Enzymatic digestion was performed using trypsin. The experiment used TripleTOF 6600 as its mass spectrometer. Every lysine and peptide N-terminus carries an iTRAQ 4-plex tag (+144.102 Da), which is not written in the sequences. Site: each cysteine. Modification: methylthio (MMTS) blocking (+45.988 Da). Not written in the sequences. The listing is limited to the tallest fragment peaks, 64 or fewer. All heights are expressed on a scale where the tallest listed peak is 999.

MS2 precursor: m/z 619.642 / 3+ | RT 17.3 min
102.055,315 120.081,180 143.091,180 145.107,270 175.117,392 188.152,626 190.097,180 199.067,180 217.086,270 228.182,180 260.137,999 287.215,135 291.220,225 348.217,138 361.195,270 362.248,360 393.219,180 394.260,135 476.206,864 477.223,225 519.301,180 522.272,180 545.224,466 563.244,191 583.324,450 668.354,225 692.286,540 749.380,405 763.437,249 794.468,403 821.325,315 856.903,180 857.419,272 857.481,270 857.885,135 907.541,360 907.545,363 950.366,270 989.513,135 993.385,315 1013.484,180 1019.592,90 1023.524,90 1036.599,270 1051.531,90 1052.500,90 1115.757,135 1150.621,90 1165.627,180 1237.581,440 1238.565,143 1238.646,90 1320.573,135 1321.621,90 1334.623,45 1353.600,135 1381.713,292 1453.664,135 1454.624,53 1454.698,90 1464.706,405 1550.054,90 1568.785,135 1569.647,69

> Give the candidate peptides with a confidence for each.
DTDSEEELKEAFR
Estimated probability: 99%

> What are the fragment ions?
102.055  imm. E
120.081  imm. F
175.117  y1
260.137  b1
393.219  y3
476.206  b3
522.272  y4
545.224  b4-H2O
563.244  b4
583.324  y8++
692.286  b5
794.468  y5
821.325  b6
907.545  y6
950.366  b7
1036.599  y7
1165.627  y8
1381.713  y10
1464.706  b10

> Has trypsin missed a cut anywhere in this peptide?
n = 1; after K9.

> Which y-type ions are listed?
y1, y3, y4, y5, y6, y7, y8 and y10.